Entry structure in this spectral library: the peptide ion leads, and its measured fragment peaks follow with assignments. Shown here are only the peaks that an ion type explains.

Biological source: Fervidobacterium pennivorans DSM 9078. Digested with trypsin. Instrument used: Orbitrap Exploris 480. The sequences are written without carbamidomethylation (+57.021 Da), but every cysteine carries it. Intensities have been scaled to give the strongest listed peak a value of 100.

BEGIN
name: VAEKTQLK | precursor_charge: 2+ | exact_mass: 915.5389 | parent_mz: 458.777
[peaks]
{129.102, 100} <y1-H2O>
{143.118, 29} <a2>
{409.243, 29} <y7²⁺>
{746.442, 28} <y6>
{817.478, 26} <y7>
{147.113, 25} <y1>
{171.113, 24} <b2>
{489.301, 14} <y4>
{617.399, 14} <y5>
{364.718, 12} <y6-H2O²⁺>
{130.087, 12} <y1-NH3>
{728.427, 6} <y6-H2O>
{260.197, 6} <y2>
{449.768, 5} <p-H2O²⁺>
END
Match probability: 99%